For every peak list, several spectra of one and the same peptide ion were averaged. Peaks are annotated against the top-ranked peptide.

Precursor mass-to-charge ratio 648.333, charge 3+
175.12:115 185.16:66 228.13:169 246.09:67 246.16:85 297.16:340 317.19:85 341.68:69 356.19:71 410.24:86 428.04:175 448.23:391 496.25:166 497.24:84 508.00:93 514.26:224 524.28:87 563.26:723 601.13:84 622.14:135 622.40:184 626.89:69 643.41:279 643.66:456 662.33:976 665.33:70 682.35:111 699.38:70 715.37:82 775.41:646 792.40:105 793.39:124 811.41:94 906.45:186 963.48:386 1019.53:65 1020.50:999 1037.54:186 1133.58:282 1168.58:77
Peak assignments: 175.12: y(1)+, 246.16: y(2)+, 317.19: y(3)+, 448.23: y(4)+, 563.26: y(5)+, 662.33: y(6)+, 775.41: y(7)+, 906.45: y(8)+, 963.48: y(9)+, 1020.50: y(10)+, 1133.58: y(11)+, 715.37: y(14)++, 228.13: b(2)+, 356.19: b(3)+, 514.26: b(5)+, 682.35: b(7)+, 1037.54: b(11)+, 1168.58: b(12)+, 496.25: b(5)-H2O+, 497.24: b(5)-NH3+, 665.33: b(7)-NH3+, 792.40: b(8)-H2O+, 793.39: b(8)-NH3+, 1019.53: b(11)-H2O+, 246.09: int(GGM), 297.16: int(PAQ), 410.24: int(PAQL), 524.28: int(PAQLGG)
Interpretation: INQGTPAQLGGMLVDMAAR (prob. 0.99)
Mods: none
Chemical formula: C81H139N25O26S2
Matched intensity: 80%
Bond coverage: 15 of 18
Protein match: Autoinducer 2-binding protein LsrB (lsrB, P76142)
Position in protein: 128-146
Organism: Escherichia coli
Residues whose order the peaks leave open: I1-N2, G4-T5, P6-A7

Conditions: Taxon: Escherichia coli. The method of fragmentation was HCD.